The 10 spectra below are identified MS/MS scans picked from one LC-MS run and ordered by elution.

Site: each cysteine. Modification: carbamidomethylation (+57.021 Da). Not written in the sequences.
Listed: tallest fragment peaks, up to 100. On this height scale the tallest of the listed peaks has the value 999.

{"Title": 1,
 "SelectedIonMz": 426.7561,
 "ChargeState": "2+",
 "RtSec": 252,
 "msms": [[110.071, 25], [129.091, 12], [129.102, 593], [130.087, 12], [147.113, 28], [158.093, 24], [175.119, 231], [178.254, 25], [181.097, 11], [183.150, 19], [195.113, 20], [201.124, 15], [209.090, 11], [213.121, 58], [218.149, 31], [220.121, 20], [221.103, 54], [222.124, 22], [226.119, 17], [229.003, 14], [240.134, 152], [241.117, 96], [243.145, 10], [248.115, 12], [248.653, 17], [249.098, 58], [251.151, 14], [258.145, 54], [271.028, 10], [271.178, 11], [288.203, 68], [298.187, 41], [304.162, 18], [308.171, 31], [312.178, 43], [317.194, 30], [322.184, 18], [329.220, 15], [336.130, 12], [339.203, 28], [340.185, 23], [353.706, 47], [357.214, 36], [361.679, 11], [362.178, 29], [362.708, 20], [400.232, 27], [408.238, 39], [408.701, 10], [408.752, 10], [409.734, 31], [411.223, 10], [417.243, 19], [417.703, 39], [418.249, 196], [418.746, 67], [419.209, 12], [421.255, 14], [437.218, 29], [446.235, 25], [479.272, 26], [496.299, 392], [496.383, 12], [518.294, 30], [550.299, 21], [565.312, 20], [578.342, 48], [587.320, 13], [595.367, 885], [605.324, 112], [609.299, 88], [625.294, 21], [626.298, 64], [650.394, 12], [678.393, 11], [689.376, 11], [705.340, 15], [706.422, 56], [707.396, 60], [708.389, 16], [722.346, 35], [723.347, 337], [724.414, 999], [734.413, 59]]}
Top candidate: KEVAHLR (confidence 99%)
Ion assignments: y6 (724.414); y5 (595.367); y4 (496.299); y1 (175.119); b2-H2O (240.134); b2-NH3 (241.117); y2 (288.203); b2 (258.145); y5-NH3 (578.342); y6-H2O++ (353.706); y5++ (298.187); y3-NH3 (408.238); b3 (357.214); internal VAH (308.171); internal EVAH (437.218); b3-H2O (339.203); y4-NH3 (479.272); imm H (110.071); y1-NH3 (158.093); b3-NH3 (340.185); y6++ (362.708); b5 (565.312); y4++ (248.653); a3 (329.220); internal VAHL (421.255); internal HL (251.151); a6 (650.394); y2-NH3 (271.178); b6 (678.393); b4-NH3 (411.223)

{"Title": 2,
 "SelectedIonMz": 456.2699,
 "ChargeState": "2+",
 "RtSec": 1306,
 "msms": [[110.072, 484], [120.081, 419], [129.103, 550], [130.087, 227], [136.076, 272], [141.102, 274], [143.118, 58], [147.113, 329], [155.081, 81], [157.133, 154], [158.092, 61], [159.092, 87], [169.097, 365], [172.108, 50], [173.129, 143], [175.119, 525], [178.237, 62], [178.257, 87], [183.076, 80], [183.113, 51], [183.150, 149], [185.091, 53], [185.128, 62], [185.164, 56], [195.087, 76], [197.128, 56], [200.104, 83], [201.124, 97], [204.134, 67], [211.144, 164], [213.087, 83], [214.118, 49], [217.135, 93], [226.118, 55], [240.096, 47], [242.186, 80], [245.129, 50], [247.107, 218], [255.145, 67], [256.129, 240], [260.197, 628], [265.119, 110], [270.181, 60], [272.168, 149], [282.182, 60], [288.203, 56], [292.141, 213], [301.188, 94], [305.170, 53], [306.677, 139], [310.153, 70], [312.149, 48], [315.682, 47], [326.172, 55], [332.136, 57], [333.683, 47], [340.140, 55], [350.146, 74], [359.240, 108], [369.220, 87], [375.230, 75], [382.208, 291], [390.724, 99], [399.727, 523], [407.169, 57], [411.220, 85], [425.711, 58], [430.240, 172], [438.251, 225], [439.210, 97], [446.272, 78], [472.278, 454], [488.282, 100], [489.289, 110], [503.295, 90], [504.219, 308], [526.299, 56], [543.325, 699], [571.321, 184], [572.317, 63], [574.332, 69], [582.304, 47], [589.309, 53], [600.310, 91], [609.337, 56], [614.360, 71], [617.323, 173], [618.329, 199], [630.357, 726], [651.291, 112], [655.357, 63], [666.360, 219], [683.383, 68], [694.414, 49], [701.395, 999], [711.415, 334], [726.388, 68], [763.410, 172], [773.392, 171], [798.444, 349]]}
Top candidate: LPASPATVR (confidence 99%)
Ion assignments: y7 (701.395); y6 (630.357); y5 (543.325); y1 (175.119); y8++ (399.727); y8 (798.444); internal PAS (256.129); b2 (211.144); y5++ (272.168); a2 (183.150); y6-H2O++ (306.677); y8-H2O++ (390.724); y4 (446.272); y7-H2O (683.383); y1-NH3 (158.092); b3 (282.182); y5-NH3 (526.299); y6++ (315.682)
Another precursor seems to contribute: FPGHPDLK (2+, m/z 455.74): y1 (147.113); b2 (245.129); y2 (260.197); b4 (439.210); y4 (472.278); y5 (609.337); b6 (651.291); y6 (666.360); y7 (763.410)

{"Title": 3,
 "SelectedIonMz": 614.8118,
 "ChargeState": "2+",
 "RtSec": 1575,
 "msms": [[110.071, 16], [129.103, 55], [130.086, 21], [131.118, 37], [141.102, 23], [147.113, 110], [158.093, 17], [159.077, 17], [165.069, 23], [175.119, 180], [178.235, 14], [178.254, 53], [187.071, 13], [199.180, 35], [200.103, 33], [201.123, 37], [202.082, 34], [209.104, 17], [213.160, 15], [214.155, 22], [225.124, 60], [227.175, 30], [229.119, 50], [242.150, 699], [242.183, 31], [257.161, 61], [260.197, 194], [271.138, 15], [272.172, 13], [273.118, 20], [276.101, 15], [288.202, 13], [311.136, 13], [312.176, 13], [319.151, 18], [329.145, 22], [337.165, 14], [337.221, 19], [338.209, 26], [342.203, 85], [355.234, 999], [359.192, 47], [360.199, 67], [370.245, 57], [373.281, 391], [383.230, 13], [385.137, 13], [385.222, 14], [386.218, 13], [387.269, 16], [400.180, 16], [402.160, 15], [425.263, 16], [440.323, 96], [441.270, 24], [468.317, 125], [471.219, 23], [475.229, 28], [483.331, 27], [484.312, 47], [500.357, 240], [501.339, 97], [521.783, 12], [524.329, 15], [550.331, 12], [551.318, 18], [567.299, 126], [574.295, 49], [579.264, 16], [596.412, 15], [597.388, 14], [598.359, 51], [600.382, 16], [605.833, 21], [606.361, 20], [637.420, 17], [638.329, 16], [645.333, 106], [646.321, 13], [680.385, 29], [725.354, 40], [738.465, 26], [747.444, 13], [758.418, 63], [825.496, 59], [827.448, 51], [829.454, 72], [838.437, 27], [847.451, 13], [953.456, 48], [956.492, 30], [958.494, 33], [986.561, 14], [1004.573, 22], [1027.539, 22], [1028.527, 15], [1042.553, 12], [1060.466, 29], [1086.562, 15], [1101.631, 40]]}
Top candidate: DAGCSTLVIHR (confidence 90%)
Ion assignments: y1 (175.119); y7 (825.496); y6 (738.465); a2 (159.077); y5 (637.420); y1-NH3 (158.093); y3 (425.263); imm H (110.071); y4 (524.329); y2 (312.176); b2 (187.071); y9++ (521.783); y9 (1042.553)

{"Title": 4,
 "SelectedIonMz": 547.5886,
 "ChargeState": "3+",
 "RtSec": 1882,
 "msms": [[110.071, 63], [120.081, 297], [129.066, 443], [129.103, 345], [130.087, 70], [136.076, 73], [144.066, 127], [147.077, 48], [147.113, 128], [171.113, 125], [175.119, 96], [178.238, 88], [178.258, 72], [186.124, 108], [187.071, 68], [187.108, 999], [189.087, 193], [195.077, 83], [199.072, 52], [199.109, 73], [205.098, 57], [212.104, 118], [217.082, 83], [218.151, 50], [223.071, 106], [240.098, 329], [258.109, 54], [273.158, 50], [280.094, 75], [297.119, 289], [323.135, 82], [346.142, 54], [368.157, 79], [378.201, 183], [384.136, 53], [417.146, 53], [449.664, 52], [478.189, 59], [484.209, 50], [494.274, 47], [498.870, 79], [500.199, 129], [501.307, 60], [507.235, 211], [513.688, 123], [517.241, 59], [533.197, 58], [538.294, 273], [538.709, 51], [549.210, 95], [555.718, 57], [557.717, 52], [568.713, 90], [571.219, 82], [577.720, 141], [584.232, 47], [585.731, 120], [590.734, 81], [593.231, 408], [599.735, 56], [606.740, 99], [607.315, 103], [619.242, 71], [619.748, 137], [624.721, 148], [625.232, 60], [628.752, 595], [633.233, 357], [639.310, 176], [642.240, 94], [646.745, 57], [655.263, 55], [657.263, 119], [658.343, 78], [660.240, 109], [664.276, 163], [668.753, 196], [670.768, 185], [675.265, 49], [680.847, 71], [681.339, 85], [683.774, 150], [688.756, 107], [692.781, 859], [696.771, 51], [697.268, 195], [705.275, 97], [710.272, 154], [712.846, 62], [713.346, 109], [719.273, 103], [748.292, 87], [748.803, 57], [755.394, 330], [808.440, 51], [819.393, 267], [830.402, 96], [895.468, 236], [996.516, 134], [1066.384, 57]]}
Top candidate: DTFGESGKPDELM[Oxidation]AK (confidence 90%)
Ion assignments: y1-H2O (129.103); y7-CH4SO (755.394); imm F (120.081); y7 (819.393); a2 (189.087); y12++ (639.310); y1 (147.113); y5 (607.315); b2 (217.082); y6-CH4SO (658.343); y13-CH4SO++ (680.847); b6-H2O (619.242); y1-NH3 (130.087); y13++ (712.846); b3-H2O (346.142); b2-H2O (199.072); y2 (218.151)

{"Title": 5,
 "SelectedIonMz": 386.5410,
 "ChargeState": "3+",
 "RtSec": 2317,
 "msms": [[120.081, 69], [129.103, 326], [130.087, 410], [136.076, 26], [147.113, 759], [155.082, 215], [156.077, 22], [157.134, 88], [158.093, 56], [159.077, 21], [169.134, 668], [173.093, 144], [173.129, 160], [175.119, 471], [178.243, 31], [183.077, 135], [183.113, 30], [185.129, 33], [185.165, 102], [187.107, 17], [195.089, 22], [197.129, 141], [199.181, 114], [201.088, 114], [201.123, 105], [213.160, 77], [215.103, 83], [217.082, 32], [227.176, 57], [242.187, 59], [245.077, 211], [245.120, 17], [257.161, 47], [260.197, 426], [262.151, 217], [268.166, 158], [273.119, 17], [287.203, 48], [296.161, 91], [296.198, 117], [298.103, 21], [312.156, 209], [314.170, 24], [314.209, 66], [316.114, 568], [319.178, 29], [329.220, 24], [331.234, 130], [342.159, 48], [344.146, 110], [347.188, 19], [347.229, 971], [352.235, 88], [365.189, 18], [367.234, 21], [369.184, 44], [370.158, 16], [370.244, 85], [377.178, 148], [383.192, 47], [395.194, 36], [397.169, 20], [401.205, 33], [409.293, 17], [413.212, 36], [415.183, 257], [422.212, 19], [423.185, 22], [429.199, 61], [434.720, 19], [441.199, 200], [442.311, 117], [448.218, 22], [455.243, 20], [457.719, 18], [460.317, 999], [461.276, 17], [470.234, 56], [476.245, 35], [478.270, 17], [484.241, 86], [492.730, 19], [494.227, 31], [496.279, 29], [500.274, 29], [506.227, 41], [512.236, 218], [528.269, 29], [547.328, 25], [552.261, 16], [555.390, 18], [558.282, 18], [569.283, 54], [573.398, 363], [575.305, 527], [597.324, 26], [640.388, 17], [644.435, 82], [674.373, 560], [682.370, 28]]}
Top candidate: FGHLNLVDSR (confidence 90%)
Ion assignments: y1 (175.119); y2 (262.151); y3 (377.178); imm F (120.081); y1-NH3 (158.093); b5 (569.283); b3 (342.159); y4 (476.245); b6 (682.370); b4 (455.243); y2-NH3 (245.120); b5-NH3 (552.261)

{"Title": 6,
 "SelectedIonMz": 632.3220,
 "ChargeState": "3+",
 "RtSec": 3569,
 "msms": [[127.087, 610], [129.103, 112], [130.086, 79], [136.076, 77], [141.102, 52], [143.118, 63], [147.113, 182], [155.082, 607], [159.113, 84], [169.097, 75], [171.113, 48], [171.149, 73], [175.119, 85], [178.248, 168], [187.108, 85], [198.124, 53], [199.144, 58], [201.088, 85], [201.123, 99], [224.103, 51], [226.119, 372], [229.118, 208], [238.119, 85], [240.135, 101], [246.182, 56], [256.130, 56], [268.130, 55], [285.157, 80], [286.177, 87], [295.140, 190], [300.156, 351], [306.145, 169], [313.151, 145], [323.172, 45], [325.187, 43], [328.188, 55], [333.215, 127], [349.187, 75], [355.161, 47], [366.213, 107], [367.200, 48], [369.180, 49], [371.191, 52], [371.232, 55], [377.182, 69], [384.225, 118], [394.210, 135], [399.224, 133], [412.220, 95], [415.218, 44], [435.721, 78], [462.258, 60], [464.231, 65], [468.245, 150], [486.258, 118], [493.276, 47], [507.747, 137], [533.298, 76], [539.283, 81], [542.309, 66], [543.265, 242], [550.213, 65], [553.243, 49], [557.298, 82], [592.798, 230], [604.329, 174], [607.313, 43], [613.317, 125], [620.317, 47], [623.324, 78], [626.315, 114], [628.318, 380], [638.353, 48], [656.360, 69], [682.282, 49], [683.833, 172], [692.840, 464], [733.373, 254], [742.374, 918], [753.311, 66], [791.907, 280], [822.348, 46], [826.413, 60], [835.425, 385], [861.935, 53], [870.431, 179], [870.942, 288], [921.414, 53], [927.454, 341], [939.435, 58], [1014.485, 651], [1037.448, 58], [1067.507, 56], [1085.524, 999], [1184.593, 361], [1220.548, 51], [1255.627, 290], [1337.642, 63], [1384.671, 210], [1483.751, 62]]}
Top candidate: GPASVVEAVASGHEAAESVK (confidence 99%)
Ion assignments: y11 (1085.524); y15++ (742.374); y10 (1014.485); a2 (127.087); b2 (155.082); y14++ (692.840); y17++ (835.425); y13++ (628.318); b3 (226.119); y12 (1184.593); internal VEA (300.156); y9 (927.454); y13 (1255.627); y18++ (870.942); y16++ (791.907); y7 (733.373); y11++ (543.265); y12++ (592.798); y14 (1384.671); internal VE (229.118); b4-H2O (295.140); y1 (147.113); y8 (870.431); y6 (604.329); y14-H2O++ (683.833); b4 (313.151); y10++ (507.747); b5-H2O (394.210); internal VVEA (399.224); y3 (333.215); y19+++ (613.317); a5 (384.225); precursor-H2O+++ (626.315); y1-H2O (129.103); internal VE-CO (201.123); b5 (412.220); internal SVV (286.177); internal EA (201.088); internal PAS-H2O (238.119); internal SV (187.108); internal SV-CO (159.113); a4 (285.157); y1-NH3 (130.086); y8++ (435.721); y5 (533.298); internal PA (169.097); internal VV-CO (171.149); y9++ (464.231); internal AV-CO (143.118); y15 (1483.751); y4 (462.258); y17-H2O++ (826.413); internal VV (199.144); y2 (246.182); internal PAS (256.130); y11-H2O (1067.507); internal VVE (328.188); a3 (198.124); y18-H2O++ (861.935); internal EAVA (371.191); internal PA-CO (141.102); internal AV (171.113); b6-H2O (493.276); internal SVVE (415.218)

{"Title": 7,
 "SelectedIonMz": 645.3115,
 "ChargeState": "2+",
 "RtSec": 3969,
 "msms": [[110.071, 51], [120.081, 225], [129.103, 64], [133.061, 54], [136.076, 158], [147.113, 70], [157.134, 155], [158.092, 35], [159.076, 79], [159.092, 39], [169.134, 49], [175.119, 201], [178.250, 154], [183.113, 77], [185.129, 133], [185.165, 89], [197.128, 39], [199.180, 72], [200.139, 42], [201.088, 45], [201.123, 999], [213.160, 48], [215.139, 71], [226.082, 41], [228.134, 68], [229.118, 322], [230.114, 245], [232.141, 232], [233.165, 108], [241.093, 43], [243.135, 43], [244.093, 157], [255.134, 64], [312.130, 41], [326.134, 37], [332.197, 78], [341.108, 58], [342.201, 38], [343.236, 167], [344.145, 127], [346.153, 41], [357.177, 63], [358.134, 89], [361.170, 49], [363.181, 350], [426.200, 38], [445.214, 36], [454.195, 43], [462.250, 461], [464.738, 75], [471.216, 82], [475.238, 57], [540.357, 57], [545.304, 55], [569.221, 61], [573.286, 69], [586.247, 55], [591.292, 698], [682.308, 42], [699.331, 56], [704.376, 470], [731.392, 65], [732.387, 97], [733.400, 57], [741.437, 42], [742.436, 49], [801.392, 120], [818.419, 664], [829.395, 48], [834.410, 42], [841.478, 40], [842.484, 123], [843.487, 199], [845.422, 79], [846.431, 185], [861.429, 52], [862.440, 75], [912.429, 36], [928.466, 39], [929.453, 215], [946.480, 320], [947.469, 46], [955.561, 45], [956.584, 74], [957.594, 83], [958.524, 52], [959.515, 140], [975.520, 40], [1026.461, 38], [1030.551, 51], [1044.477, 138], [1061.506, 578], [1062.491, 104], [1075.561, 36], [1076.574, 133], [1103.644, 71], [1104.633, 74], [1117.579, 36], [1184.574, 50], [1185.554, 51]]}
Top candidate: DLDQNLEVMGR (confidence 99%)
Ion assignments: a2 (201.123); y5 (591.292); y7 (818.419); y9 (1061.506); y6 (704.376); y4 (462.250); y3 (363.181); b2 (229.118); y8 (946.480); y2 (232.141); y8-NH3 (929.453); y1 (175.119); internal DQ (244.093); y9-NH3 (1044.477); b3 (344.145); y7-NH3 (801.392); internal DQN (358.134); internal LDQN (471.216); y8-H2O++ (464.738); internal LE-CO (215.139); y5-H2O (573.286); internal NL (228.134); internal LDQ (357.177); b5-NH3 (569.221); b6 (699.331); b5 (586.247); b4-H2O (454.195); internal LE (243.135); internal NL-CO (200.139); b6-NH3 (682.308); y3-NH3 (346.153); y8-H2O (928.466); internal LEV (342.201); b3-H2O (326.134); y1-NH3 (158.092)

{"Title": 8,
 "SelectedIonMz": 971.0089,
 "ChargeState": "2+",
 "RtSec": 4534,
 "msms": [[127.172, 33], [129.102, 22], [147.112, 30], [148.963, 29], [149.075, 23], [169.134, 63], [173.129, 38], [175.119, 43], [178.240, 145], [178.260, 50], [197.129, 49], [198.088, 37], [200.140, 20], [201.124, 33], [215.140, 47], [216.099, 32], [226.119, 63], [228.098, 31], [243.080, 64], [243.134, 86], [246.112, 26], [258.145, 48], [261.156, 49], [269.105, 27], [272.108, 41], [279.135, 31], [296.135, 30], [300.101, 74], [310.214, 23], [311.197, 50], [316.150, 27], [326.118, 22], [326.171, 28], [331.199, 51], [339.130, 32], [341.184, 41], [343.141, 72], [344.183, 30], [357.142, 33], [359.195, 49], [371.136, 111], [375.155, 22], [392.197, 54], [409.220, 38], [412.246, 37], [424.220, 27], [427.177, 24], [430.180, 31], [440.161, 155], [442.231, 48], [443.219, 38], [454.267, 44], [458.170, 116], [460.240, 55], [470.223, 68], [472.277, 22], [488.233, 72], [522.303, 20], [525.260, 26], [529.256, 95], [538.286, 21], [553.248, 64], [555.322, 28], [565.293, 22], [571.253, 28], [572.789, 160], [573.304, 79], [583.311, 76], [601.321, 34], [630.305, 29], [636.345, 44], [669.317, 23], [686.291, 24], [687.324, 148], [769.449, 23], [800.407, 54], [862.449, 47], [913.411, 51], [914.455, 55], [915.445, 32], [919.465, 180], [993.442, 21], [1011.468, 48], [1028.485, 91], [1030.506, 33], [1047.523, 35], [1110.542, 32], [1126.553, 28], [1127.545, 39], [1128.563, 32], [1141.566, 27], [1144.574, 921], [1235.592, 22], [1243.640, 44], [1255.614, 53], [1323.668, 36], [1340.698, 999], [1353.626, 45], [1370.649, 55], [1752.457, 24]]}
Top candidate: LETSGLPVPQGPENLAYR (confidence 99%)
Ion assignments: y12 (1340.698); y10 (1144.574); y8 (919.465); y10++ (572.789); b2 (243.134); b6-H2O (583.311); b5 (488.233); b5-H2O (470.223); internal PQ (226.119); internal PV-CO (169.134); a5 (460.240); y17++ (914.455); y3-NH3 (392.197); internal TSGL (359.195); internal PV (197.129); internal SGL (258.145); y7 (862.449); a2 (215.140); y5 (636.345); y11 (1243.640); y1 (175.119); y10-NH3 (1127.545); y3 (409.220); y12-NH3 (1323.668); y9 (1047.523); b6 (601.321); y9-NH3 (1030.506); b3 (344.183); y10-H2O (1126.553); b3-H2O (326.171); internal LPV (310.214); y4 (522.303)

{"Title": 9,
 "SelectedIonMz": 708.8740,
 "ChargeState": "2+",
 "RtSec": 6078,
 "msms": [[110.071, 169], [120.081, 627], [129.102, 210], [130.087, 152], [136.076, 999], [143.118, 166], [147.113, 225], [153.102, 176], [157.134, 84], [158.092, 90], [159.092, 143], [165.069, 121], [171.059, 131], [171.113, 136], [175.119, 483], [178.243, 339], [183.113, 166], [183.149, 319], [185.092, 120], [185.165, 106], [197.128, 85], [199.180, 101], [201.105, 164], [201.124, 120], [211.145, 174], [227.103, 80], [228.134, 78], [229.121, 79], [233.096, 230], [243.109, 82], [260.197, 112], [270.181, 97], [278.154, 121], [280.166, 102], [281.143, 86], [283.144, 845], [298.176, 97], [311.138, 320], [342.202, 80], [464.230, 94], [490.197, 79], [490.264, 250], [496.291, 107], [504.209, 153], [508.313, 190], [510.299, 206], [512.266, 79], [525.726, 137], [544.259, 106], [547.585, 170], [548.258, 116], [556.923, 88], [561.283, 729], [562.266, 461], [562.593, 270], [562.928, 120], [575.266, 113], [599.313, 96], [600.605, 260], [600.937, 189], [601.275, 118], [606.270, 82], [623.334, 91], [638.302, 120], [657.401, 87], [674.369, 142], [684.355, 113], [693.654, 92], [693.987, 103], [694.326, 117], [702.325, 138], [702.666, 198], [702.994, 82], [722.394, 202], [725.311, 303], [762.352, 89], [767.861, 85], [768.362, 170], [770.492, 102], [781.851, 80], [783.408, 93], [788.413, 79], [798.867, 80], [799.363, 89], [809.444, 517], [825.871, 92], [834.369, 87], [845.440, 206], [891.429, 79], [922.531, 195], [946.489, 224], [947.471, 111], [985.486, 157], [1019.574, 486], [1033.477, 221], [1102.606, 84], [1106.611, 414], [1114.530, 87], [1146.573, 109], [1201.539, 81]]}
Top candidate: FYSPLSVDTFLK (confidence 99%)
Ion assignments: imm Y (136.076); a2 (283.144); imm F (120.081); y7 (809.444); y9 (1019.574); y10 (1106.611); b2 (311.138); y1 (147.113); y1-H2O (129.102); y9++ (510.299); y8 (922.531); y4 (508.313); y1-NH3 (130.087); y2 (260.197); internal SPL-H2O (280.166); internal SPL (298.176); y5 (623.334); b8-H2O (891.429)

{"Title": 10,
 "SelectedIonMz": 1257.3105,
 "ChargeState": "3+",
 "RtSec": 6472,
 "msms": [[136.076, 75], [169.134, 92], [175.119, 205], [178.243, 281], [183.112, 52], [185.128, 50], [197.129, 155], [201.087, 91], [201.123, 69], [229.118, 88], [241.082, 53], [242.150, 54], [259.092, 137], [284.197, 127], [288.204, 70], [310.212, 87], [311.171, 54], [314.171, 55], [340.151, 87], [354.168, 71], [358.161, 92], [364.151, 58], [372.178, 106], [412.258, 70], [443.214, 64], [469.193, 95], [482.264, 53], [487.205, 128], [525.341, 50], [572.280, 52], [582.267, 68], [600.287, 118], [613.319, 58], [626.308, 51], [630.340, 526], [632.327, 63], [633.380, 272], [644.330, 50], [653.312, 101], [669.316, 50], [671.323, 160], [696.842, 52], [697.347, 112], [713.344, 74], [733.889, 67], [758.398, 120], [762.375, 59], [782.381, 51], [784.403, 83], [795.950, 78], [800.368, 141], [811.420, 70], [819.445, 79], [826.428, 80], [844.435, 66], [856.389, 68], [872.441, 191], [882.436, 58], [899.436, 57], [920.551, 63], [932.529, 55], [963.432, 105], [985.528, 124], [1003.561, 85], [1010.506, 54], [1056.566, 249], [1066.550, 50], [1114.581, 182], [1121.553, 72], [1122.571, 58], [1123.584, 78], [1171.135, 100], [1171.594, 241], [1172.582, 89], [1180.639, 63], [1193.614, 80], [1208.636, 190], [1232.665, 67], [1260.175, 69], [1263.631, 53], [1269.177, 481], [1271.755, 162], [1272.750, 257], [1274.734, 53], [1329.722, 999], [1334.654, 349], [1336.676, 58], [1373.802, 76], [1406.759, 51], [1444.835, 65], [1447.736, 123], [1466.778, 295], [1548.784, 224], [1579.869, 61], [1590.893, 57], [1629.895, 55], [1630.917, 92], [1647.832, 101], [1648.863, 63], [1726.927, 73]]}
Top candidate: EVEELAEYASIPVINGLTDFLHPTQALADIMTIR (confidence 90%)
Ion assignments: y12 (1329.722); y13 (1466.778); y5 (633.380); y1 (175.119); y10-NH3 (1114.581); b6 (671.323); b7 (800.368); b4 (487.205); b5 (600.287); internal EEL (372.178); b8 (963.432); b6-H2O (653.312); b4-H2O (469.193); b3 (358.161); b2 (229.118); b3-H2O (340.151); internal IPV (310.212); y9 (1003.561); y7 (819.445); imm Y (136.076); y15 (1726.927); internal EEL-H2O (354.168); y2 (288.204); a2 (201.123); y23-NH3++ (1260.175); y13++ (733.889); y11 (1232.665); internal EELA (443.214); y14 (1579.869); internal AEY (364.151); y8 (932.529); internal ELA (314.171)
Another precursor seems to contribute: VVAGQHLSEAEAAEAMDIIMAGEATPAQIAAFLTALR (3+, m/z 1256.31): b11 (1121.553); b13 (1263.631); y12 (1271.755); y16 (1629.895)

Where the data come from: The sample comes from Moorella thermoacetica ATCC 39073. The sample: strain: ATCC 39073. Digestion protease: trypsin. Peptides were fragmented with HCD and the spectra were recorded on Orbitrap Fusion Lumos.